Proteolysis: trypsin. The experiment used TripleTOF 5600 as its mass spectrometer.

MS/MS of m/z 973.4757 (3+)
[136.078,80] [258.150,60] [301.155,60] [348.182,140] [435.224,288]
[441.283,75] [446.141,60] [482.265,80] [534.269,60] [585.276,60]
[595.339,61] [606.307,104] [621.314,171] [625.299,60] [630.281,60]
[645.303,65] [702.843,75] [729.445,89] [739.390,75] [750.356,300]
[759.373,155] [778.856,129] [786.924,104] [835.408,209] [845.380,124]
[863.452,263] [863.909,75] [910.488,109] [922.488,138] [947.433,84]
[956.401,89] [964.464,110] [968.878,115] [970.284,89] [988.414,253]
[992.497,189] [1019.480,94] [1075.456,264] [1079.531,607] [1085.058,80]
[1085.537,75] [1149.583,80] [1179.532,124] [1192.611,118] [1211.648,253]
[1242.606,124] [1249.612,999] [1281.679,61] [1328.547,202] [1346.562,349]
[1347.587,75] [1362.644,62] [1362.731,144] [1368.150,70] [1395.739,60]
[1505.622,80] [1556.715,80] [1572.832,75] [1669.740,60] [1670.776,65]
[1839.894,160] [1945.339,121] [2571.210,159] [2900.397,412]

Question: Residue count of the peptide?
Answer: 28 amino acid residues.

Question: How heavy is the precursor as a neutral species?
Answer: Result 2917.405 Da; calc: (m/z − 1.00728) × 3.

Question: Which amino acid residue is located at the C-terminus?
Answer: K (lysine).

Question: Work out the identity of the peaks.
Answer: 348.18 = y3 | 435.22 = y4 | 621.31 = y6 | 750.36 = y7 | 863.45 = y8 | 992.50 = y9 | 1079.53 = y10 | 1192.61 = y11 | 1249.61 = y12 | 1362.73 = y13 | 1572.83 = y15 | 786.92 = y15²⁺ | 922.49 = y18²⁺ | 988.41 = b9 | 1075.46 = b10 | 630.28 = b12²⁺ | 1346.56 = b13 | 1556.72 = b15 | 778.86 = b15²⁺ | 835.41 = b16²⁺ | 863.91 = b17²⁺ | 1839.89 = b18 | 1242.61 = b24²⁺ | 2571.21 = b25 | 1328.55 = b13-H2O | 1019.48 = b20-H2O²⁺

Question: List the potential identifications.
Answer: DNSEDGKLESPSSPLIGLSEIESVSSNK 99%

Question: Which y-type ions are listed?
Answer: y3, y4, y6, y7, y8, y9, y10, y11, y12, y13, y15 and y18.

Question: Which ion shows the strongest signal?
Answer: m/z 1249.612 is due to y12, that is, the last 12 residues (GLSEIESVSSNK), charge 1+.

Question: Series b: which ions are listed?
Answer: b9, b10, b12, b13, b15, b16, b17, b18, b24 and b25.